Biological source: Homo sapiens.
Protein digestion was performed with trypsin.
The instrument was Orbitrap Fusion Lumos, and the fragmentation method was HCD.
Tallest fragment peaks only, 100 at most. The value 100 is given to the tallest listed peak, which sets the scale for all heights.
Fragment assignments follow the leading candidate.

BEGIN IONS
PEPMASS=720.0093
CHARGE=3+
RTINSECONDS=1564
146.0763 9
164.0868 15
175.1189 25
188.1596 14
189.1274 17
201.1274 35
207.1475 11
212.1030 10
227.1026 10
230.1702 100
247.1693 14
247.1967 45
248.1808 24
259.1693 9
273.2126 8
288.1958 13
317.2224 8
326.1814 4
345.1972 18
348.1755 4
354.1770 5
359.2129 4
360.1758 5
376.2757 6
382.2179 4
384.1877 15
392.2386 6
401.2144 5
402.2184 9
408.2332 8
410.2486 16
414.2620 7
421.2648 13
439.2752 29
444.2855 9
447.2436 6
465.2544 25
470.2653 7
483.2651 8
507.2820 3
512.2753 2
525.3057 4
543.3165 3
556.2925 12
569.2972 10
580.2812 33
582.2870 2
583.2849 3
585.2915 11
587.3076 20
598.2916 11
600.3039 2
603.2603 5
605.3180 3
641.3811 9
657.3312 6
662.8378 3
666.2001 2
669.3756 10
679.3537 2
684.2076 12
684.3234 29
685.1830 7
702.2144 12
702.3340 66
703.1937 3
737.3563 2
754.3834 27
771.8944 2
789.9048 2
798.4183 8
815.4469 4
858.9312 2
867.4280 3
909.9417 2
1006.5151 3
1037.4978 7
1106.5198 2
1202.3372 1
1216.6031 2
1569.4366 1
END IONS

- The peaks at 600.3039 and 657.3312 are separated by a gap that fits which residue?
  The spacing comes out at 57.0273. That corresponds to glycine (G), residue mass 57.0215.

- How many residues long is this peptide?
  Residue count: 19.

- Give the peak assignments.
  y1 at 175.1189, y3 at 401.2144, y6 at 600.3039, y7 at 657.3312, y8 at 754.3834, y11 at 1037.4978, b1 at 345.1972, b2 at 402.2184, b4 at 556.2925, b5 at 669.3756, b6 at 798.4183, y3-17 at 384.1877, y6-17 at 583.2849, y8-17 at 737.3563, y12-98 at 1106.5198, b8-98^2 at 512.2753, a5 at 641.3811, cleaved tag at 230.1702

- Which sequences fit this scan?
  [+229.1629]-DGPGLERS[+79.9663]PGEPGGAAPER
Probability: 99%

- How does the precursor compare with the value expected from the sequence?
  The calculated m/z is 720.0091, so the error is +0.3 ppm.